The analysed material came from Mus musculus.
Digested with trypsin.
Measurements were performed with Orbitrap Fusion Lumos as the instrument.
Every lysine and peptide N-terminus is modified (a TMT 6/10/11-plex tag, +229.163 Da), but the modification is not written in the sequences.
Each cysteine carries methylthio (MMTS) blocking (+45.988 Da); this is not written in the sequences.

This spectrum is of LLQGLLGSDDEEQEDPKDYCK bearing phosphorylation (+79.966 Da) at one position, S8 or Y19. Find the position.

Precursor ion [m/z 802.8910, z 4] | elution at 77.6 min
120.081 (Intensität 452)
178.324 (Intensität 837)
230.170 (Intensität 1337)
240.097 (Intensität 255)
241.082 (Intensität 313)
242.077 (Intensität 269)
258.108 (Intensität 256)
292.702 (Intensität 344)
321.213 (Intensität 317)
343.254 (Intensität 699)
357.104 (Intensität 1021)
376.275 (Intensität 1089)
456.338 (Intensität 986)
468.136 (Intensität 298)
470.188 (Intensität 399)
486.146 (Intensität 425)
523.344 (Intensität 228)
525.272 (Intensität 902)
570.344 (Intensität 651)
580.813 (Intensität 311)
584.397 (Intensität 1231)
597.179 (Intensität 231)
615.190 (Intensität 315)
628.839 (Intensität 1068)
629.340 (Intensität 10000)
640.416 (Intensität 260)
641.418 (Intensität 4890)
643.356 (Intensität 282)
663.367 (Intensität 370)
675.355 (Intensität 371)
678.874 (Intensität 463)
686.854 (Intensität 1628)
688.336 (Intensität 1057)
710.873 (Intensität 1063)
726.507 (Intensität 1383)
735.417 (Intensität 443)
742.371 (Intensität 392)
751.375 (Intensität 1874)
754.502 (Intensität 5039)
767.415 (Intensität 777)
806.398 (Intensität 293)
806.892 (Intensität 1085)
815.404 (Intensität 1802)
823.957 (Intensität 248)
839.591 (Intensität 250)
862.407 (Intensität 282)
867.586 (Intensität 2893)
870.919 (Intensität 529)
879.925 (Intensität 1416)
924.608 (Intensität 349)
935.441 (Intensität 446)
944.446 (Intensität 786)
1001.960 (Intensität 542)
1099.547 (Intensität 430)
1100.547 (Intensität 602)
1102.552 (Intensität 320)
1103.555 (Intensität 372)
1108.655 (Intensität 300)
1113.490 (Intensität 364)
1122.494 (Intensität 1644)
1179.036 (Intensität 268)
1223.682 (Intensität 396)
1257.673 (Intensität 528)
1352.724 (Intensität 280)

S8 fits y6²⁺ at 629.340, y8²⁺ at 751.375 and y9²⁺ at 815.404; the alternative, Y19, fails to. S8 carries the modification: LLQGLLGS[+79.9663]DDEEQEDPKDYCK.

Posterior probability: 99%
Interpreted peaks:
629.34	y6²⁺
754.50	b5
641.42	b4
867.59	b6
751.38	y8²⁺
815.40	y9²⁺
1122.49	y15-H3PO4²⁺
686.85	y7²⁺
879.93	y10²⁺
726.51	a5
230.17	cleaved tag
584.40	b3
376.28	y1
806.89	y9-NH3²⁺
688.34	y3
456.34	b2
525.27	y2
944.45	y11²⁺
343.25	b1
570.34	int. DPK
1001.96	y12²⁺
870.92	y10-H2O²⁺
1257.67	y6
935.44	y11-H2O²⁺
470.19	int. QEDP
1223.68	b10-H3PO4
742.37	y8-H2O²⁺
924.61	b7
580.81	y5²⁺
1108.66	b9-H3PO4
806.40	y9-H2O²⁺
1352.72	b11-H3PO4
1179.04	y16-H3PO4²⁺
258.11	int. EQ
240.10	int. EQ-H2O
839.59	a6